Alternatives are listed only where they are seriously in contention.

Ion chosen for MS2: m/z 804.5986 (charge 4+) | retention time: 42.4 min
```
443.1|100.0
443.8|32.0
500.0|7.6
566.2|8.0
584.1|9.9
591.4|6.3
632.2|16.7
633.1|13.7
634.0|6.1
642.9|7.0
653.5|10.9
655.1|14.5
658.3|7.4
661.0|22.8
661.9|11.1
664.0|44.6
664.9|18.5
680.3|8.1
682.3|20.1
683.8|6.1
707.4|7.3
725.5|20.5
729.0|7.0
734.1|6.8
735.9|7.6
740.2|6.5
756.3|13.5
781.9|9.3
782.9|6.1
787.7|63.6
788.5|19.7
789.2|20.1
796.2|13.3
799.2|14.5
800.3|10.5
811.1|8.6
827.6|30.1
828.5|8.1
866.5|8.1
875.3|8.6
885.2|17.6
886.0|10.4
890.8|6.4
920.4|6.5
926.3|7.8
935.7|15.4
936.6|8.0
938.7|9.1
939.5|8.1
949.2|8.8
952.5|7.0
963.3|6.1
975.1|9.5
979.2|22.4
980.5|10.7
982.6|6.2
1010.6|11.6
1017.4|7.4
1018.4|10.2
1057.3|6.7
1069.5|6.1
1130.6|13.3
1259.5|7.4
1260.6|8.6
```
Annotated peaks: y7 875.3, y9 1069.5, y12^2 661.0, y13^2 725.5, y15^2 827.6, y16^2 885.2, y17^2 935.7, y18^2 979.2, b10 1017.4, b11 1130.6, b12 1259.5, b15^2 781.9, b18-H2O^2 939.5
Proposed sequence: STSVDHSSTDLESTDGM(ox)EGPPPPDAC(cam)PEKR, probable, 90%
Mods: oxidation on M17 and carbamidomethylation on C26; Molecular formula: C129H203N37O55S2; Calculated mass: 3214.3667 Da; Mass error: -0.4 ppm; Backbone bonds with an ion: 10 of 29; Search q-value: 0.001; Protein's organism: Homo sapiens; Order not shown by the fragments: S1-D10, G16-M17, G19-P21, D24-R30

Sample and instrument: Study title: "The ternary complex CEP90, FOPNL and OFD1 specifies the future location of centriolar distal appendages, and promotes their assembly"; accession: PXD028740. Source species: Homo sapiens. The sample: strain: HEK293 Flp-In T-REx; material: centrosome-nucleus complexes; extract: streptavidin pull-down (BioID). The peptides result from digestion with trypsin. How were the spectra acquired? On Orbitrap Fusion, using CID. Expect fragment mass errors of up to 0.5 m/z.